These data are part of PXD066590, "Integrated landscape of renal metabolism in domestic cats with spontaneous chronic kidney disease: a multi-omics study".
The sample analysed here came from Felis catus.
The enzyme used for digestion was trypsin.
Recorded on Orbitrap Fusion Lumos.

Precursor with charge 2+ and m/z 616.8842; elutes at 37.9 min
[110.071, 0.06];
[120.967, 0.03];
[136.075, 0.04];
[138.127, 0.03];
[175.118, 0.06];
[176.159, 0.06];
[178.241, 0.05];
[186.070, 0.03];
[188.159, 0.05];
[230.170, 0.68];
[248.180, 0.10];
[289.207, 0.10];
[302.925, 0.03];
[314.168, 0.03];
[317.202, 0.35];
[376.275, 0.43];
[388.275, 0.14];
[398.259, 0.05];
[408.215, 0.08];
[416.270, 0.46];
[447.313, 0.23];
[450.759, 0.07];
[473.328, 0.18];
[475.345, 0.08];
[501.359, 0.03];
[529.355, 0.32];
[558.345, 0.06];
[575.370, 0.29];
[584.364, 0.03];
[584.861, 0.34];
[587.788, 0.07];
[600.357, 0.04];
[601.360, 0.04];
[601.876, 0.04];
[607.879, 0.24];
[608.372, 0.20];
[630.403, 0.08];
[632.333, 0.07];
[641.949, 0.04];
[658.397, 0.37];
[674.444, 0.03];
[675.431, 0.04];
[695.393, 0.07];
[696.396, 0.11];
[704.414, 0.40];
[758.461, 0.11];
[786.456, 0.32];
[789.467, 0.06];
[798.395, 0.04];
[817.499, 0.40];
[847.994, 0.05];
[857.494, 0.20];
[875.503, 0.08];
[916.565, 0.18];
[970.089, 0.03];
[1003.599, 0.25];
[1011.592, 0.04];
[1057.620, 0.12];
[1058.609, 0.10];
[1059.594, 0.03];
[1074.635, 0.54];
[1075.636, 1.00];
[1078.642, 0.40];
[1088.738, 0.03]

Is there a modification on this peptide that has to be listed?
Yes: a TMT 6/10/11-plex tag on the N-terminus and a TMT 6/10/11-plex tag on K7.

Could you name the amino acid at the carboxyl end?
Lysine, symbol K.

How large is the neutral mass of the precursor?
The neutral mass is 1231.754 Da, from (m/z − 1.00728) × 2.

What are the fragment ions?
{"376.275": "y1", "447.313": "y2", "575.370": "y3", "704.414": "y4", "817.499": "y5", "916.565": "y6", "317.202": "b1", "416.270": "b2", "529.355": "b3", "658.397": "b4", "786.456": "b5", "857.494": "b6", "558.345": "y3-17", "398.259": "b2-18", "289.207": "a1", "388.275": "a2", "501.359": "a3", "630.403": "a4", "758.461": "a5", "607.879": "p-18^2+", "608.372": "p-17^2+", "230.170": "whole tag"}

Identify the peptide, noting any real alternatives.
[TMT6plex]-SVLEQAK[TMT6plex], 0.99

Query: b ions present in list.
b1, b2, b3, b4, b5 and b6.

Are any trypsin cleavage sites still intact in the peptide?
No site was missed.